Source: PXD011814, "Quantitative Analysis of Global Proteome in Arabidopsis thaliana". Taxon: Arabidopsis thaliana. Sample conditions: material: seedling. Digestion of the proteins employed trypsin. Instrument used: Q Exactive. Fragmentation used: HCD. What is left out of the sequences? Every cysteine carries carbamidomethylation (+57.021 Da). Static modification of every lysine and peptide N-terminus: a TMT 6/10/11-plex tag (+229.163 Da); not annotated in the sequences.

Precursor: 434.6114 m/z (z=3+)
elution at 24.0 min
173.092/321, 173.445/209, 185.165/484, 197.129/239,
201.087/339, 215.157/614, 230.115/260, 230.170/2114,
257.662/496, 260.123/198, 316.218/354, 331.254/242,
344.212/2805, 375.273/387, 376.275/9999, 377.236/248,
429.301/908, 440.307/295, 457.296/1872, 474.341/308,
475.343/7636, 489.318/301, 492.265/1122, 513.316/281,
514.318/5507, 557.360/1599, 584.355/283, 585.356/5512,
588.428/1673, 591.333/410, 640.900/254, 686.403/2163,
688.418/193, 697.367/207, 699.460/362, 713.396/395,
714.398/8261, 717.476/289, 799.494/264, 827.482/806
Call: NIGAELVK - confident
Mods: only the fixed ones
Monoisotopic mass: 1300.8120 Da
Precursor mass error: +0.3 ppm
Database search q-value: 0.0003
Precursor neutral mass: 1300.812 Da
Fragment annotation: 376.275: y1+ +K | 475.343: y2+ +V | 588.428: y3+ +L | 717.476: y4+ +E | 344.212: b1+ +N | 457.296: b2+ +I | 514.318: b3+ +G | 585.356: b4+ +A | 714.398: b5+ +E | 827.482: b6+ +L | 699.460: y4-H2O+ | 697.367: b5-NH3+ | 316.218: a1+ | 429.301: a2+ | 557.360: a4+ | 686.403: a5+ | 173.092: internal AE-CO | 201.087: internal AE | 230.170: tag ion